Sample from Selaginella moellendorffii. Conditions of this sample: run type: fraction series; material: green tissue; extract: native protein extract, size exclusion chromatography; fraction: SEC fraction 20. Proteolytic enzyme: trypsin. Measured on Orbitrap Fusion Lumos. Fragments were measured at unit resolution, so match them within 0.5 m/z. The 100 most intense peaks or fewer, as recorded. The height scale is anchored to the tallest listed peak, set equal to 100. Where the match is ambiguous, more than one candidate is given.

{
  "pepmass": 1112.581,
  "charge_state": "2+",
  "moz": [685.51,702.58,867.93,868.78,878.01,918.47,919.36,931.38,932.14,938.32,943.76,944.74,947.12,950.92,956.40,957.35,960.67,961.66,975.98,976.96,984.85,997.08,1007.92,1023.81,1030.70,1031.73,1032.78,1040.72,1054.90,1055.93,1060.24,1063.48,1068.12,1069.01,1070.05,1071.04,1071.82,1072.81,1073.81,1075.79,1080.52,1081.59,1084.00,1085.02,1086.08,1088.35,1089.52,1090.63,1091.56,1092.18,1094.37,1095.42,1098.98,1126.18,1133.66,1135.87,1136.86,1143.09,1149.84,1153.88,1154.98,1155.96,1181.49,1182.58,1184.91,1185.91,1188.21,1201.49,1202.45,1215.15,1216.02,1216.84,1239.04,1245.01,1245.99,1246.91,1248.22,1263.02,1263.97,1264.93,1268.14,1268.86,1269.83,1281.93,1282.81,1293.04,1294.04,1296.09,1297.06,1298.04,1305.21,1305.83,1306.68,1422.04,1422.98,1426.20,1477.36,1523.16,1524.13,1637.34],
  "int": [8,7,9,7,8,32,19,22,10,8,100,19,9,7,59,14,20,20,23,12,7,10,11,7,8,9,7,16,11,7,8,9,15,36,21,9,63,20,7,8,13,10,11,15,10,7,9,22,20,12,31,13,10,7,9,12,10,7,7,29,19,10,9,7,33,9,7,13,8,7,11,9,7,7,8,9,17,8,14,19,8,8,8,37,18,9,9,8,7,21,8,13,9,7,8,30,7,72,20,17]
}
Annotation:
m/z 943.76: y8
m/z 1071.82: y9
m/z 1184.91: y10
m/z 1298.04: y11
m/z 1426.20: y12
m/z 1523.16: y13
m/z 702.58: b6
m/z 1040.72: b9
m/z 1153.88: b10
m/z 1281.93: b11
m/z 685.51: b6-NH3
m/z 1023.81: b9-NH3
m/z 1135.87: b10-H2O
m/z 1263.97: b11-H2O
m/z 944.74: y8 13C
m/z 1072.81: y9 13C
m/z 1154.98: b10 13C
m/z 1185.91: y10 13C
m/z 1282.81: b11 13C
m/z 1524.13: y13 13C
Proposed peptide: TMVQQNPQLLQPMLQELGR, fairly high, 90%
Mods: none; Elemental formula: C95H162N28O29S2; Matched intensity: 36%; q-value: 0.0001